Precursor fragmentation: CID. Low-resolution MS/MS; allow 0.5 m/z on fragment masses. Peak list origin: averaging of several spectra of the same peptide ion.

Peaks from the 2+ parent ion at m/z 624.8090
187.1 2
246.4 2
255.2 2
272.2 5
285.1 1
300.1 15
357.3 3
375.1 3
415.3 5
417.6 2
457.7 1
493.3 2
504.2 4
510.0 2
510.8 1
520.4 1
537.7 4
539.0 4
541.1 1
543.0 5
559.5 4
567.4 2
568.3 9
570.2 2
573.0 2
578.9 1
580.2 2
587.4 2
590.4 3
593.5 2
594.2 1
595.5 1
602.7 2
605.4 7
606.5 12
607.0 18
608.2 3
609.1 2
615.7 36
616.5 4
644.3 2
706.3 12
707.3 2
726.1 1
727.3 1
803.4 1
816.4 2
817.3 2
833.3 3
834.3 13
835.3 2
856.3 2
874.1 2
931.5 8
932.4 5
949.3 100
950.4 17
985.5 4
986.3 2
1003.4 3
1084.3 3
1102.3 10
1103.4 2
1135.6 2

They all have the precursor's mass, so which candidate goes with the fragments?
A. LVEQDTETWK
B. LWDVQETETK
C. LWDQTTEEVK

Best fit: C
b and y ions with a match: 3 for A, 9 for B and 17 for C.

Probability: 99%
Explained peaks: 375.1 (y3), 504.2 (y4), 605.4 (y5), 706.3 (y6), 834.3 (y7), 417.6 (y7^2), 949.3 (y8), 1135.6 (y9), 568.3 (y9^2), 300.1 (b2), 415.3 (b3), 543.0 (b4), 644.3 (b5), 1003.4 (b8), 1102.3 (b9), 816.4 (y7-H2O), 931.5 (y8-H2O), 985.5 (b8-H2O), 1084.3 (b9-H2O), 272.2 (a2), 615.7 (p-H2O^2), 707.3 (y6 13C), 835.3 (y7 13C), 950.4 (y8 13C), 1103.4 (b9 13C)